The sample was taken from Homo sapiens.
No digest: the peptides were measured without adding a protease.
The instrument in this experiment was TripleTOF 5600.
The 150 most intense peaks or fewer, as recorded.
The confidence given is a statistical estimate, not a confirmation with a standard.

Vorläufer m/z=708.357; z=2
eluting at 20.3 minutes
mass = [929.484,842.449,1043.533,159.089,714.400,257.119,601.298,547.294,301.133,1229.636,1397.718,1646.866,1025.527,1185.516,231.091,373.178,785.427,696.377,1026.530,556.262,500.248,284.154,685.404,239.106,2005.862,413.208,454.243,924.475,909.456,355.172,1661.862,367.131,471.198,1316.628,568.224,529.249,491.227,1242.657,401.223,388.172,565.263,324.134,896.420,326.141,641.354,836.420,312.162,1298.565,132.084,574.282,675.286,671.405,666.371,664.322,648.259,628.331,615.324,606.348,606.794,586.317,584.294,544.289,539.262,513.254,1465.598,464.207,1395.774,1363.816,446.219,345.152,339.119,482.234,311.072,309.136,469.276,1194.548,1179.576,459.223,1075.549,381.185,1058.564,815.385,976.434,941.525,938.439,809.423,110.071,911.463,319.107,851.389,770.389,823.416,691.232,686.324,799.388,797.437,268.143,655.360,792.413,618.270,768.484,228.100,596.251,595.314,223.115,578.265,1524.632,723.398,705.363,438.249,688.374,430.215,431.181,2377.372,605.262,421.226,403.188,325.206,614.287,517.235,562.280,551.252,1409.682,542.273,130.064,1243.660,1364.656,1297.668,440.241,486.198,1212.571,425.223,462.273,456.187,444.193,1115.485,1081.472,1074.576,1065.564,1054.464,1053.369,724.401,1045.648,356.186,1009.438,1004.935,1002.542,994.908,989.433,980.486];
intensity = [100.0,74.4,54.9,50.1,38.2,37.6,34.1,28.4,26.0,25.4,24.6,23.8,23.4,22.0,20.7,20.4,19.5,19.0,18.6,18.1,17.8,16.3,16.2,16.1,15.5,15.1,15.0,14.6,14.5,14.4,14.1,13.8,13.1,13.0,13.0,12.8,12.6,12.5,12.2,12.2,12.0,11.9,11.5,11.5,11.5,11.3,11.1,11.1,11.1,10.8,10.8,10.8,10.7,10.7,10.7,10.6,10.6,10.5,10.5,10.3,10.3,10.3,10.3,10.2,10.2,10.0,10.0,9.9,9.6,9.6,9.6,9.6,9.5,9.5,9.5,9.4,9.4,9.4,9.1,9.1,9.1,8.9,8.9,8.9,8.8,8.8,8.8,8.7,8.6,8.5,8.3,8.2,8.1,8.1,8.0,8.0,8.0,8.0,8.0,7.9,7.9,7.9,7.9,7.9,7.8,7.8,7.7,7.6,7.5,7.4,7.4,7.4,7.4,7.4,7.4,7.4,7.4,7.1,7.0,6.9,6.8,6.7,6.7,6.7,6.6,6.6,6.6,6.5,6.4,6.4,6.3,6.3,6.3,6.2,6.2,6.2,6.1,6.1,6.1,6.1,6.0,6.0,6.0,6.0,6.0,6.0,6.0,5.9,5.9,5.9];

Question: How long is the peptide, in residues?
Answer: 14 residues in total.

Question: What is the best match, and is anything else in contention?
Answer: {"VSWNSGALTSGVHT": "99%"}

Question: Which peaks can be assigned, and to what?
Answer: [(257.119, "y2"), (356.186, "y3"), (413.208, "y4"), (500.248, "y5"), (601.298, "y6"), (714.400, "y7"), (785.427, "y8"), (842.449, "y9"), (929.484, "y10"), (1043.533, "y11"), (1229.636, "y12"), (615.324, "y12^2"), (1316.628, "y13"), (373.178, "b3"), (574.282, "b5"), (815.385, "b8"), (239.106, "y2-H2O"), (482.234, "y5-H2O"), (696.377, "y7-H2O"), (911.463, "y10-H2O"), (1025.527, "y11-H2O"), (513.254, "y11-H2O^2"), (1212.571, "y12-NH3"), (606.794, "y12-NH3^2"), (1298.565, "y13-H2O"), (355.172, "b3-H2O"), (556.262, "b5-H2O"), (614.287, "b6-NH3"), (301.133, "internal WN"), (388.172, "internal SWN"), (110.071, "immonium H"), (159.089, "immonium W"), (1026.530, "y11-H2O iso1")]

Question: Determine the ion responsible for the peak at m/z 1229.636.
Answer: The annotation at m/z 1229.636 is y12, which stands for the last 12 residues (WNSGALTSGVHT), charge 1+.

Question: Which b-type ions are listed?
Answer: b3, b5 and b8.